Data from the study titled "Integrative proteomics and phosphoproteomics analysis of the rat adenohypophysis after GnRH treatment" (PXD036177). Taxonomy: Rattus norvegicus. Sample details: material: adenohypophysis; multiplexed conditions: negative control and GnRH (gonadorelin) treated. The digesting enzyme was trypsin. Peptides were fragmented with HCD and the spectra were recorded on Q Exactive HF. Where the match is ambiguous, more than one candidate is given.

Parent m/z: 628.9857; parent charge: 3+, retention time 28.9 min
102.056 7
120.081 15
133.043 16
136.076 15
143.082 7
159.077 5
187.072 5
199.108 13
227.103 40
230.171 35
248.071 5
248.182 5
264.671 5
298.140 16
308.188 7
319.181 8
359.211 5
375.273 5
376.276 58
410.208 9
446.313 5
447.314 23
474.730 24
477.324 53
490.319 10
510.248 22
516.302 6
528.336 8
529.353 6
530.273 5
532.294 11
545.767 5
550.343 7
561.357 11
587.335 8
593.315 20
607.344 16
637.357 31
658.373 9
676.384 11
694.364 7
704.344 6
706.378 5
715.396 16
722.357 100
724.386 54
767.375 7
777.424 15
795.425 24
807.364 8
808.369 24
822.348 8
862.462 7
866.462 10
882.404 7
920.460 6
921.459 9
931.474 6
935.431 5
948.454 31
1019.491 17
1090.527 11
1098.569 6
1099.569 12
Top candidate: (tmt)-FSEEPEAAASC(cam)TK(tmt) 0.99
Matched intensity: 62% | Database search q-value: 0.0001
Matched peaks: 376.276 is y1 | 477.324 is y2 | 637.357 is y3 | 319.181 is y3^2+ | 724.386 is y4 | 795.425 is y5 | 866.462 is y6 | 593.315 is b3 | 722.357 is b4 | 948.454 is b6 | 1019.491 is b7 | 1090.527 is b8 | 706.378 is y4-18 | 704.344 is b4-18 | 694.364 is a4 | 920.460 is a6 | 143.082 is int(AA) | 159.077 is int(AS) | 199.108 is int(EP-28) | 227.103 is int(EP) | 248.071 is int(SC(cam)) | 298.140 is int(PEA) | 102.056 is Imm-E | 120.081 is Imm-F | 133.043 is Imm-C(cam) | 230.171 is intact tag